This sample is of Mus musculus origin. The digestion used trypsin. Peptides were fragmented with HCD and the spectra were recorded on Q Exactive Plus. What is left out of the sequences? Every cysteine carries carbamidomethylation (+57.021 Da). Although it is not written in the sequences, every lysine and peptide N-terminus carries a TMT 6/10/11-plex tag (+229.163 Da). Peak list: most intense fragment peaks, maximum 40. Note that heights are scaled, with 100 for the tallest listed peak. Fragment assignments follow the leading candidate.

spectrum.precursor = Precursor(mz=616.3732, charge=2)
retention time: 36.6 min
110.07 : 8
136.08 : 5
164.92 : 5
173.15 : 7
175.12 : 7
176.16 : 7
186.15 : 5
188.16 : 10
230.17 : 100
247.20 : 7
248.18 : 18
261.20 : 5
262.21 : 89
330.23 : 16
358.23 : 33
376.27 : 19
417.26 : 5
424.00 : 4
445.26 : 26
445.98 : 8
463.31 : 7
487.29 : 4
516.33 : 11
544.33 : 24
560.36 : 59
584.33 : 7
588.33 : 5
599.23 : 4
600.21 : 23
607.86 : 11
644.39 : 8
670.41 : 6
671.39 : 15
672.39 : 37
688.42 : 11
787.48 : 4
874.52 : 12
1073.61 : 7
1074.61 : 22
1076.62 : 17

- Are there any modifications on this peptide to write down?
  No, none to report.

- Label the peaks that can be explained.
  376.27 y1 +K
463.31 y2 +S
560.36 y3 +P
688.42 y4 +Q
787.48 y5 +V
874.52 y6 +S
358.23 b1 +Q
445.26 b2 +S
544.33 b3 +V
672.39 b4 +Q
670.41 y4-H2O
671.39 y4-NH3
330.23 a1
417.26 a2
516.33 a3
644.39 a4
607.86 precursor-NH3(2+)
230.17 tag ion

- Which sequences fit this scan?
  QSVQPSK
Est. probability: 99%

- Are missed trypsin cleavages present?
  The peptide contains none.

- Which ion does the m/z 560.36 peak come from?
  What appears at m/z 560.36 is y3, namely the last 3 residues (PSK), charge 1+.

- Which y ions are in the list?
  y1, y2, y3, y4, y5 and y6.

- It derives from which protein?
  Lysine-specific demethylase 5C (Kdm5c, P41230), residues 199 to 205; it is shared, with other genes numbering 1.